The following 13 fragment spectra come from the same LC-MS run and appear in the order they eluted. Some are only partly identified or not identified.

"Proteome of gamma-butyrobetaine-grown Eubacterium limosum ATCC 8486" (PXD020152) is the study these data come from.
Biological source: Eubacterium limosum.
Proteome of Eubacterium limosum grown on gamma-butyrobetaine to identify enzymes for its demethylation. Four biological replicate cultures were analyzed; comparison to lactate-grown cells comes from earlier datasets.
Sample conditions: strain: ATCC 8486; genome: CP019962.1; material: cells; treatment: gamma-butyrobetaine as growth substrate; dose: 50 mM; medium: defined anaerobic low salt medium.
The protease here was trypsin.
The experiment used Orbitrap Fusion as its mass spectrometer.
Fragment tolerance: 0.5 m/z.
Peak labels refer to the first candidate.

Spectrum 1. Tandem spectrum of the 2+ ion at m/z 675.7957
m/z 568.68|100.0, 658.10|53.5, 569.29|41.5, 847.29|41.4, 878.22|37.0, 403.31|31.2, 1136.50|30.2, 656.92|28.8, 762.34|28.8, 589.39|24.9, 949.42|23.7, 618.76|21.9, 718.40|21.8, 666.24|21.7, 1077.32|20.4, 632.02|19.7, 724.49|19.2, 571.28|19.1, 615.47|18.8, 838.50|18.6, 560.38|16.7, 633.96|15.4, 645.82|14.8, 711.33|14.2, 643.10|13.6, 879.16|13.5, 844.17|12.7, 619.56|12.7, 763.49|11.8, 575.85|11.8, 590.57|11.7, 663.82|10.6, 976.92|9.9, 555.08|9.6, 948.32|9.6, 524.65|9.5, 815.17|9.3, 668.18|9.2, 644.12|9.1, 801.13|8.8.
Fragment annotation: {"y3 +EVR": 403.31, "y5 +N[Deamidated]A": 589.39, "y6 +E": 718.40, "y7 +E": 847.29, "y9 +C[Carbamidomethyl]E": 1136.50, "y9++": 568.68, "b6": 762.34, "b8 +N[Deamidated]A": 948.32, "b9 +E": 1077.32, "y5-H2O": 571.28, "y5 isotope": 590.57, "b6 isotope": 763.49}
ID: TLC[Carbamidomethyl]EEEN[Deamidated]AEVR (good, 95%)

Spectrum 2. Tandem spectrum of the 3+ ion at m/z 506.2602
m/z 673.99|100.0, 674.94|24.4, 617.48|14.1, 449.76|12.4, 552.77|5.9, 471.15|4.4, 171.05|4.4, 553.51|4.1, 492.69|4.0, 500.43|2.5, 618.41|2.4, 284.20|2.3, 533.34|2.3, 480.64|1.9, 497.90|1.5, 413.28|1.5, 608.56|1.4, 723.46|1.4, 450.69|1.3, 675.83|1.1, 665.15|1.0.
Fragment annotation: {"y5": 533.34, "y10++": 552.77, "y11++ +E": 617.48, "y12++ +L": 673.99, "y12+++": 449.76, "b2 +AV": 171.05, "b3 +L": 284.20, "b4 +E": 413.28, "b9++": 492.69, "parent-H2O+++": 500.43}
ID: AVLEGDHYVLN[Deamidated]GTK (good, 85%)

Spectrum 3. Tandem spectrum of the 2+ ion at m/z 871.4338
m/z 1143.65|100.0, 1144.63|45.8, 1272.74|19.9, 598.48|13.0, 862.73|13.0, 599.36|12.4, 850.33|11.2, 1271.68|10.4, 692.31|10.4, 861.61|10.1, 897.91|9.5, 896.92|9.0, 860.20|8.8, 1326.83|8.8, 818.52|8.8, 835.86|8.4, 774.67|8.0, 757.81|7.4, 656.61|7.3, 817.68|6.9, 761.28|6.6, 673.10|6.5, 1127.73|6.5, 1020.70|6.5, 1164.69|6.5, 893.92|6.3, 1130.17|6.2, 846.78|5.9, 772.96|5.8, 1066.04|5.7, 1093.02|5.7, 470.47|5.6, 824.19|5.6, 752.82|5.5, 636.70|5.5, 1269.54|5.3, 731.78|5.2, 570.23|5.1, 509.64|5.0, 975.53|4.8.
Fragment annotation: {"y9": 975.53, "y11 +PA": 1143.65, "y12 +Q[Deamidated]": 1272.74, "b5": 470.47, "b13": 1326.83, "y6-H2O": 598.48, "parent-H2O++": 862.73, "y11 isotope": 1144.63}
ID: IDAGLQ[Deamidated]PADEDTVVAAR (fair, 75%)

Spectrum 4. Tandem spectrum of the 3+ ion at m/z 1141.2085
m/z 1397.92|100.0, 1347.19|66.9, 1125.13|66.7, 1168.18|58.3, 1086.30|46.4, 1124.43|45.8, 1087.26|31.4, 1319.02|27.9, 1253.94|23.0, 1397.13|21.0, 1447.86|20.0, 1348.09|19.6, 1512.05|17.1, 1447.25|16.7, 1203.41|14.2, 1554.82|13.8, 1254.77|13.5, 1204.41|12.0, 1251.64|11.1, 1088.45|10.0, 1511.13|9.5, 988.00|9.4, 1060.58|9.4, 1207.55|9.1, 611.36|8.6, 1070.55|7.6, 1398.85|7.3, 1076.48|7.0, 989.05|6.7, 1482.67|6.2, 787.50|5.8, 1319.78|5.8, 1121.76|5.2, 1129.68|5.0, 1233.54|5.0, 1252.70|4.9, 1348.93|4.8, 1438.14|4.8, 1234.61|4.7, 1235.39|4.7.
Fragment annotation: {"y18++": 988.00, "y20++ +PV": 1086.30, "y22++ +AY": 1203.41, "y23++ +T": 1253.94, "y26++ +TGE": 1397.13, "y28++ +AV": 1482.67, "y29++ +G": 1511.13, "b10": 787.50, "b14": 1251.64, "b16 +PV": 1447.86, "b8-H2O": 611.36, "b13-H2O": 1070.55, "b14-H2O": 1233.54, "y31+++ or a13": 1060.58, "b14-H2O isotope": 1234.61, "b14 isotope": 1252.70}
ID: GGEASGAVTGETAYPVSVSDDLGNN[Deamidated]VEIEKEPTK (tentative, 40%); GGEASGAVTGETAYPVSVSDDLGN[Deamidated]NVEIEKEPTK (tentative, 40%)

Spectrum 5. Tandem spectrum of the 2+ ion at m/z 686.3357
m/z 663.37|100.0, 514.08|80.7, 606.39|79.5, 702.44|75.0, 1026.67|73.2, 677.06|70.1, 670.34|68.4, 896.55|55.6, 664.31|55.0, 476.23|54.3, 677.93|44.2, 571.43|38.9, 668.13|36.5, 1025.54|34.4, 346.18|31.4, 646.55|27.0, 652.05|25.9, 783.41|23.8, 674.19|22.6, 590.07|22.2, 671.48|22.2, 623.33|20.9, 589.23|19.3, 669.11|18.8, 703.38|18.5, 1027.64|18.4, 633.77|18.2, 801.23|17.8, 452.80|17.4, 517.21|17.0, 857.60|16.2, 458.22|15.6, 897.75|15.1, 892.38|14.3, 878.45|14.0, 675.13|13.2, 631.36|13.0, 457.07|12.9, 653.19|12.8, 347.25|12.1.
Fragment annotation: {"y3 +EAK": 347.25, "y4 +E": 476.23, "y6 +LI": 702.44, "y9 +PQV": 1026.67, "y9++": 514.08, "b3 +N[Deamidated]DD": 346.18, "b6 +PQV": 670.34, "b7 +L": 783.41, "b8 +I": 896.55, "b9 +E": 1025.54, "y4-H2O": 458.22, "b8-H2O": 878.45, "y10++ or b5": 571.43, "parent-H2O++": 677.06, "b6 isotope": 671.48, "y6 isotope": 703.38, "y9 isotope": 1027.64}
ID: N[Deamidated]DDPQVLIEEAK (good, 95%)

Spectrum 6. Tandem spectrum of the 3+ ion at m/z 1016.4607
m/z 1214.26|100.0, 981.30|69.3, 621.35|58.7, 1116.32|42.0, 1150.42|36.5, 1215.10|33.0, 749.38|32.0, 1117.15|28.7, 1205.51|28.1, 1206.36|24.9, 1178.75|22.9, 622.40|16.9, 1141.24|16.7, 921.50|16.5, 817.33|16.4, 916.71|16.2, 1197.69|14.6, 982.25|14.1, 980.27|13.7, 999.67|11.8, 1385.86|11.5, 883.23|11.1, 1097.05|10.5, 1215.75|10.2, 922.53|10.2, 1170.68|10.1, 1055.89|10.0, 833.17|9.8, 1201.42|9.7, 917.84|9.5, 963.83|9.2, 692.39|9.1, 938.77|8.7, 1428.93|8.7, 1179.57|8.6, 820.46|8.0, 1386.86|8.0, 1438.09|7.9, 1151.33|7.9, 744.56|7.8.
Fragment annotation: {"y5": 621.35, "y6 +A": 692.39, "y7 +G": 749.38, "y8 +A": 820.46, "y9 +T": 921.50, "y18++": 883.23, "b10": 1170.68, "b22++": 1150.42, "b23++ +G": 1178.75, "b24++ +A": 1214.26, "b22-H2O++": 1141.24, "y5 isotope": 622.40, "y9 isotope": 922.53}
ID: EMAHDDNM[Oxidation]PILTPTSTAADVTAGAPN[Deamidated]SFR (tentative, 45%); EM[Oxidation]AHDDNMPILTPTSTAADVTAGAPN[Deamidated]SFR (tentative, 40%)

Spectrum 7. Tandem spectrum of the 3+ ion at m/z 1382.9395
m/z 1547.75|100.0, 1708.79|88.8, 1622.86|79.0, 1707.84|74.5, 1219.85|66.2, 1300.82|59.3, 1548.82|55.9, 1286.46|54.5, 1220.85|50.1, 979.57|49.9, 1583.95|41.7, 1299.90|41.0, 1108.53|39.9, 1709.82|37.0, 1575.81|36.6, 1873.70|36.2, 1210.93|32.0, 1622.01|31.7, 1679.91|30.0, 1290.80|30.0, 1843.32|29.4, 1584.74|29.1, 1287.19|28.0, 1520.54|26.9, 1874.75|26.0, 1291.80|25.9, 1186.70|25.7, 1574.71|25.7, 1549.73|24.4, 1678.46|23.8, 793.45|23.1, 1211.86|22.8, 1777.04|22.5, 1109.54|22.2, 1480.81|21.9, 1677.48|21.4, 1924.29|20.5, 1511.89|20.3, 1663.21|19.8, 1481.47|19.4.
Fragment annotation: {"y7": 793.45, "y8 +W": 979.57, "y9 +E": 1108.53, "y14": 1547.75, "y15 +C[Carbamidomethyl]": 1707.84, "y23++": 1286.46, "y29++": 1622.01, "y33++": 1873.70, "y34++ +T": 1924.29, "b11": 1186.70, "b22++": 1219.85, "b23++ +C[Carbamidomethyl]": 1299.90, "b29++": 1583.95, "b23-H2O++": 1290.80, "b14 or b29-H2O++": 1574.71, "y9 isotope": 1109.54, "y14 isotope": 1548.82, "y15 isotope": 1708.79}
ID: KVATPYENPSVDC[Carbamidomethyl]IGC[Carbamidomethyl]TSC[Carbamidomethyl]AQVC[Carbamidomethyl]PTGAIEWSEDGETR with an M+2 precursor (fair, 80%); KVATPYENPSVDC[Carbamidomethyl]IGC[Carbamidomethyl]TSC[Carbamidomethyl]AQ[Deamidated]VC[Carbamidomethyl]PTGAIEWSEDGETR with an M+1 precursor (speculative, 5%)

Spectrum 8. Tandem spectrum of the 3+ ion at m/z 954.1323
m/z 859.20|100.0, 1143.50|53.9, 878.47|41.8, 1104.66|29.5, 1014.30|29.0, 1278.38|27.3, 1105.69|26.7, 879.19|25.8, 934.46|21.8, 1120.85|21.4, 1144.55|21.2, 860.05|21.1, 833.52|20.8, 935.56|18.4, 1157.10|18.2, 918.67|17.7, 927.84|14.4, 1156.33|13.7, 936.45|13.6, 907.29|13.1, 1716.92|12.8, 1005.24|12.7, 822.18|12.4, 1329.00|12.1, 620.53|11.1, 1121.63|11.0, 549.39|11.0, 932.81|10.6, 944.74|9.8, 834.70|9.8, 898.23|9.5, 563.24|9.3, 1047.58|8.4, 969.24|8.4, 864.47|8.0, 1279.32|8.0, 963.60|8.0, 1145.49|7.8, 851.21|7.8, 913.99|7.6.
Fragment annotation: {"y5": 549.39, "y6 +A": 620.53, "y8 +NV": 833.52, "y9 +T": 934.46, "y10 +I": 1047.58, "y11 +G": 1104.66, "y17": 1716.92, "y17++": 859.20, "y19++ +GY": 969.24, "b12": 1143.50, "b17++": 822.18, "b18++ +L": 878.47, "b19++ +G": 907.29, "b20++ +I": 963.60, "b21++ +T": 1014.30, "b23++ +NV": 1120.85, "b24++ +A": 1156.33, "b26++ +DE": 1278.38, "b27++ +T": 1329.00, "b19-H2O++": 898.23, "y8 isotope": 834.70, "b12 isotope": 1144.55}
ID: GAHGIEGTEAGYPPFSALGITNVADETGK with an M+1 precursor (good, 90%)

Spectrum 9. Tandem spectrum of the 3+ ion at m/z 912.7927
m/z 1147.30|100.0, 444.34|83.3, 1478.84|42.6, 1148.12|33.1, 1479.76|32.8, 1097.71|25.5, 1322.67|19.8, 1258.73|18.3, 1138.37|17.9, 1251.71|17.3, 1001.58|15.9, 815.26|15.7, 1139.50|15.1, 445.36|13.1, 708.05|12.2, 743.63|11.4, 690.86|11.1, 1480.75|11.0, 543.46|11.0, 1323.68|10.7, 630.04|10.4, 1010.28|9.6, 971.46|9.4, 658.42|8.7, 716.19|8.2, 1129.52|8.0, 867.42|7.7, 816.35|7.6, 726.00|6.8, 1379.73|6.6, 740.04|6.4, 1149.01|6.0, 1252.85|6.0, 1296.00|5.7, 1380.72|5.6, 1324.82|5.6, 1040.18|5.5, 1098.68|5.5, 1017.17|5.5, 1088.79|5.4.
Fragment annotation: {"y4": 444.34, "y5 +V": 543.46, "y6 +D": 658.42, "y9 +N[Deamidated]DL": 1001.58, "y10 +Q": 1129.52, "y11 +E": 1258.73, "y11++": 630.04, "y13++ +GV": 708.05, "y14++ +A": 743.63, "b11": 1251.71, "b12 +A": 1322.67, "b13 +G": 1379.73, "b14 +V": 1478.84, "b14++": 740.04, "b19++": 1040.18, "b20++ +D": 1097.71, "b21++ +V": 1147.30, "b24++ +PVT": 1296.00, "b20-H2O++": 1088.79, "b21-H2O++": 1138.37, "y4 isotope": 445.36, "b11 isotope": 1252.85, "b12 isotope": 1323.68, "b13 isotope": 1380.72, "b14 isotope": 1479.76}
ID: YILYDGGVEQLAGVEQN[Deamidated]DLDVPVTK (good, 85%)

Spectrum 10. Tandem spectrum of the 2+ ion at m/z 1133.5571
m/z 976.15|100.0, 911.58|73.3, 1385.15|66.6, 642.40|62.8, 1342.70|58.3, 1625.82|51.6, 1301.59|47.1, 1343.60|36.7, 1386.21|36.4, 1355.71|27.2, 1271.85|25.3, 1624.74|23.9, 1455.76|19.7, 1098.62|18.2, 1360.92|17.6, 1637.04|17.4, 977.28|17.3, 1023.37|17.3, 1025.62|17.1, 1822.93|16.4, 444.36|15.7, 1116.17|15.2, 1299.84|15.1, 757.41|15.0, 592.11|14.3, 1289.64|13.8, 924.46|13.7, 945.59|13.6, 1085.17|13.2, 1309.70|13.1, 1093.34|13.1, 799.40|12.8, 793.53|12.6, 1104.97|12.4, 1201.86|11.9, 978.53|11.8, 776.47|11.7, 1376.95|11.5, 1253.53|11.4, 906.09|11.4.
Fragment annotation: {"y4": 444.36, "y6 +PT": 642.40, "y7 +D": 757.41, "y9 +PG": 911.58, "y10 +N": 1025.62, "y12 +MN[Deamidated]": 1271.85, "y13 +A": 1342.70, "y14 +I": 1455.76, "y16 +GL": 1625.82, "y19++ +PEV": 976.15, "b8": 924.46, "b12": 1355.71, "b15 +PGD": 1624.74, "b17 +PT": 1822.93, "b7-H2O": 793.53, "b9-NH3": 978.53, "a10": 1098.62, "y13 isotope": 1343.60}
ID: EWPEVGLIAMN[Deamidated]NPGDPTPSLK (good, 85%); EWPEVGLIAMNN[Deamidated]PGDPTPSLK (speculative, 10%)

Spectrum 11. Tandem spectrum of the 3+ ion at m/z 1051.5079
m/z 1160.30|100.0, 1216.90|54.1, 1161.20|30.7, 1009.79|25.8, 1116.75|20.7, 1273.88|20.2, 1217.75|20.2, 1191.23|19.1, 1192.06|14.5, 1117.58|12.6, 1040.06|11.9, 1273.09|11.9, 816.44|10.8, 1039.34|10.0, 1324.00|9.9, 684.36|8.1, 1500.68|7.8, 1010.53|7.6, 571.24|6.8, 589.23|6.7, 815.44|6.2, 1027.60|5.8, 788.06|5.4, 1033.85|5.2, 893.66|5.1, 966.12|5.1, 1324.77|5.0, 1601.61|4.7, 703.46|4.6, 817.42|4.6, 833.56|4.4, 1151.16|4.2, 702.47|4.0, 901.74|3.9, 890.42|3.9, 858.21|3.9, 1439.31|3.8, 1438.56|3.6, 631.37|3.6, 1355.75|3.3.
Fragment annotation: {"y9": 1027.60, "y14++": 788.06, "y16++ +NL": 901.74, "y17++ +E": 966.12, "y18++ +S": 1009.79, "y20++ +DV": 1116.75, "y21++ +S": 1160.30, "y22++ +I": 1216.90, "y23++ +L": 1273.09, "y24++ +T": 1324.00, "y26++ +DN": 1438.56, "b7": 833.56, "y9-NH3": 1010.53, "y13-NH3": 1500.68, "y21-H2O++": 1151.16, "b5-H2O": 589.23, "b7-H2O": 815.44, "b7-NH3": 816.44, "b7-NH3 isotope": 817.42}
ID: EFDNTLISDVSENLGEVYVNTESNVHVK with an M+1 precursor (good, 90%)

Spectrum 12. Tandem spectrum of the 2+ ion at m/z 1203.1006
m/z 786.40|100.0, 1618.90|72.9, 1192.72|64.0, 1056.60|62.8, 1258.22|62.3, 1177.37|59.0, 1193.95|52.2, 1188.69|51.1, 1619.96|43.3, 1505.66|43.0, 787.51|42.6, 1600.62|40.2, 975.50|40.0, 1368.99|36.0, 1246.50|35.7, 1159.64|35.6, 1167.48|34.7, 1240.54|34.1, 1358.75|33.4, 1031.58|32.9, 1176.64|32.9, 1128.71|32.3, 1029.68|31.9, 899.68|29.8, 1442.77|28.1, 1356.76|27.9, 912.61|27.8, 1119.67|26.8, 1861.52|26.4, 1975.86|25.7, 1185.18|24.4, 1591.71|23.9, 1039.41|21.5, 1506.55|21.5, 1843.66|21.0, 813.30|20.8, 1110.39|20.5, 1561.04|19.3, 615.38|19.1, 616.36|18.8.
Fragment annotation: {"y6": 615.38, "y8 +GN": 786.40, "y9 +I": 899.68, "y11 +EM": 1159.64, "y12 +S": 1246.50, "y15 +SEE": 1591.71, "b8": 813.30, "b10 +SE": 1029.68, "b14": 1505.66, "b15 +I": 1618.90, "b13-H2O": 1356.76, "b18-NH3": 1843.66, "y8 isotope": 787.51, "b14 isotope": 1506.55, "b15 isotope": 1619.96}
ID: DSLAALEISEESEMIGNALVNAK with an M+1 precursor (good, 90%)

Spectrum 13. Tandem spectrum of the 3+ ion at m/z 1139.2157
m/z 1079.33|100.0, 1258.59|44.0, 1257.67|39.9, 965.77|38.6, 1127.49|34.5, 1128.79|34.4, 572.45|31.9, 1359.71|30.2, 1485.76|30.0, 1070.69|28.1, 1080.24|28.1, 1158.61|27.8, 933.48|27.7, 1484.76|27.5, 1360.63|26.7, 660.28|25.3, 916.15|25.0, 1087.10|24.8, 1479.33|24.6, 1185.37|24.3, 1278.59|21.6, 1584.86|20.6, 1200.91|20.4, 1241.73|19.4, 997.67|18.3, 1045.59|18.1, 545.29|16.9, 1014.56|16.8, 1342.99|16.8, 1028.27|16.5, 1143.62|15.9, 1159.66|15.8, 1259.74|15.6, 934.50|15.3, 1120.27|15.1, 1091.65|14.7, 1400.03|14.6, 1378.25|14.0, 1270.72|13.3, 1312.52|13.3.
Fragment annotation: {"y5": 545.29, "y6 +D": 660.28, "y8 +C[Carbamidomethyl]I": 933.48, "y10 +PL": 1143.62, "y10++": 572.45, "y12 +DT": 1359.71, "y16++": 916.15, "y17++ +V": 965.77, "y19++ +NI": 1079.33, "y20++ +V": 1128.79, "y21++ +L": 1185.37, "y22++ +W": 1278.59, "y23++ +E": 1342.99, "b8": 1045.59, "b9 +L": 1158.61, "b10 +V": 1257.67, "b12 +NI": 1484.76, "b17++": 1028.27, "b27++": 1584.86, "y8 isotope": 934.50, "b9 isotope": 1159.66, "y12 isotope": 1360.63, "b12 isotope": 1485.76}
ID: NELEIMEWLVNIVQDEVDTPLC[Carbamidomethyl]IDSPN[Deamidated]AR with an M+2 precursor (speculative, 30%)